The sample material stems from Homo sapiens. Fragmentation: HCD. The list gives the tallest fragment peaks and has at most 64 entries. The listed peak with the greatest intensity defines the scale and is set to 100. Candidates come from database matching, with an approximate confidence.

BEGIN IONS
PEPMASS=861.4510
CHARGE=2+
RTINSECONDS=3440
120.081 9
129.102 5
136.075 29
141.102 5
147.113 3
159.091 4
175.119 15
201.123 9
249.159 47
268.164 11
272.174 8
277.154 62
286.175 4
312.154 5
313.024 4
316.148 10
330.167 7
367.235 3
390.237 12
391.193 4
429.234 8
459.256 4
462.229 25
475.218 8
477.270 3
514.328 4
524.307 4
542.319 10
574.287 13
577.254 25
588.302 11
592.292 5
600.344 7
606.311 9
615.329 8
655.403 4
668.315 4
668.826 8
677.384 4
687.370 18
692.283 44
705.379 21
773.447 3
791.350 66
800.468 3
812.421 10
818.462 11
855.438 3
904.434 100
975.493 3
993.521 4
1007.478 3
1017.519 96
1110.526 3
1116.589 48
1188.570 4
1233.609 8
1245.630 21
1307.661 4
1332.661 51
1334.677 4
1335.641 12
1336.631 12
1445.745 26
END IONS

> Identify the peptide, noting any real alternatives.
YLLSEVILVDDASER
Chance of being right: 0.99
Runners-up: -

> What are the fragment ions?
136.075 immonium Y; 175.119 y1; 201.123 LS internal; 249.159 a2; 277.154 b2; 312.154 LSE-H2O internal; 316.148 SEV internal; 330.167 LSE internal; 390.237 b3; 391.193 y3; 429.234 LSEV internal; 459.256 b4-H2O; 462.229 y4; 477.270 b4; 577.254 y5; 588.302 b5-H2O; 606.311 b5; 677.384 a6; 687.370 b6-H2O; 692.283 y6; 705.379 b6; 791.350 y7; 818.462 b7; 904.434 y8; 1017.519 y9; 1116.589 y10; 1245.630 y11; 1332.661 y12; 1445.745 y13